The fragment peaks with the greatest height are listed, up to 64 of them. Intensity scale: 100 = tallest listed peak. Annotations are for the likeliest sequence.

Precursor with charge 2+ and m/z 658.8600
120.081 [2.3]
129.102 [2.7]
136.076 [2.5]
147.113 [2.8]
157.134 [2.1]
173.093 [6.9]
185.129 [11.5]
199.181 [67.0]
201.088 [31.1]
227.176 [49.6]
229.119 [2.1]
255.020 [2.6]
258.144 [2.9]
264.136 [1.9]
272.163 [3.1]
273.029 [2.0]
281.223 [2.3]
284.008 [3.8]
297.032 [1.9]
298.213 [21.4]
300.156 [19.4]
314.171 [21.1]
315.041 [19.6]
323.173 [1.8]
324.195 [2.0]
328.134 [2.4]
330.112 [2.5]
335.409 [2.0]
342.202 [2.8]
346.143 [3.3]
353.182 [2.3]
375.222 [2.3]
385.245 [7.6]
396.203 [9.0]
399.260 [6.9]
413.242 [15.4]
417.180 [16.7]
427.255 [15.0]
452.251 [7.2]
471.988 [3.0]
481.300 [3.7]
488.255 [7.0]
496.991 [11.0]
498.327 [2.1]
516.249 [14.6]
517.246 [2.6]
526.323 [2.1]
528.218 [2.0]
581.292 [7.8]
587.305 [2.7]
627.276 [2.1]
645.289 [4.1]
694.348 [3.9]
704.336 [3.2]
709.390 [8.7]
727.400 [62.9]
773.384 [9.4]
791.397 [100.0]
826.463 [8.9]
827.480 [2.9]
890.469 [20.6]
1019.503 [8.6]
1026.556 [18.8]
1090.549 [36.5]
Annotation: 129.102 y1-H2O, 147.113 y1, 157.134 internal LA-CO, 173.093 internal AE-CO, 185.129 internal LA, 199.181 a2, 201.088 internal AE, 227.176 b2, 229.119 internal EV, 258.144 y2-H2O, 298.213 b3, 300.156 internal AEV, 314.171 internal LAE, 328.134 internal PTM[Oxidation]-H2O, 346.143 internal PTM[Oxidation], 375.222 y3, 396.203 y7++, 399.260 a4, 413.242 internal LAEV, 417.180 internal PTM[Oxidation]A, 427.255 b4, 498.327 a5, 516.249 internal PTM[Oxidation]AV, 526.323 b5, 645.289 internal PTM[Oxidation]AVE, 694.348 y6, 727.400 y7-CH4SO, 773.384 y7-H2O, 791.397 y7, 826.463 y8-CH4SO, 890.469 y8, 1019.503 y9, 1090.549 y10
Sequence: LLAEVPTM[Oxidation]AVEK - high
PTMs: oxidation on M8
Calculated mass: 1315.7057 Da
Mass error: -0.2 ppm
Backbone bonds with an ion: 7 of 11
Protein: DNA-directed RNA polymerases I and III subunit RPAC1 (POLR1C, O15160)
Protein positions: 80-91
Precursor neutral mass: 1315.705 Da
Stretches of unproven order: T7-A9, V10-E11

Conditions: This one is from Homo sapiens. Ion dissociation was performed by HCD.